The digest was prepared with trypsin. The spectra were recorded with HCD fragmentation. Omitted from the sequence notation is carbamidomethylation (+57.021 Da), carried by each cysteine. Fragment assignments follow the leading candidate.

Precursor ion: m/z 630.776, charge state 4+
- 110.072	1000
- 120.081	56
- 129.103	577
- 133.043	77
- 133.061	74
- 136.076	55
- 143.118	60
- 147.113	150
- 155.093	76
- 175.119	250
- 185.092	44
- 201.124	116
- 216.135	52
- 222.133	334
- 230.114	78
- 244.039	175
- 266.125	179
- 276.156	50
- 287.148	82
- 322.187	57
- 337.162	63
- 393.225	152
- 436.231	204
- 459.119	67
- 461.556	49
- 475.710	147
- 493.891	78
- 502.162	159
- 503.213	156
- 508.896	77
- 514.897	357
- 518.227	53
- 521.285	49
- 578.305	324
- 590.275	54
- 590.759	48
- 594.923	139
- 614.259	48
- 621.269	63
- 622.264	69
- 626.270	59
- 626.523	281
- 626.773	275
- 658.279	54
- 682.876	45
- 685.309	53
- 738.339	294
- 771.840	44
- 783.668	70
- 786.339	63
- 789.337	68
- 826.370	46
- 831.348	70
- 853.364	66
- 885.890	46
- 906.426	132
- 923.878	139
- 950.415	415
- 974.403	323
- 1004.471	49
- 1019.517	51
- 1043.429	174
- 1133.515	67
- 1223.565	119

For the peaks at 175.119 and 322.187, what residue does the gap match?
gap=147.068; residue=phenylalanine (F); residue mass=147.068

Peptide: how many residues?
A total of 21 residues.

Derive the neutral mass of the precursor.
Neutral mass: 2519.075 Da; formula: (m/z − 1.00728) × 4.

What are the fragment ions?
ion	m/z
y1+	175.119
y2+	322.187
y3+	393.225
y4+	521.285
y5+	578.305
y6+	738.339
y7+	853.364
y8+	950.415
y8++	475.710
y15++	923.878
y16++	974.403
b2+	266.125
b3+	337.162
b4+	436.231
b5++	287.148
b15+++	594.923
prec-H2O++++	626.270
prec-NH3++++	626.523
Imm-H	110.072
Imm-F	120.081
Imm-C(cam)	133.043
prec-NH3++++ isotope	626.773

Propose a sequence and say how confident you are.
HQAVHTADRPHCCPDCGQAFR (very strong)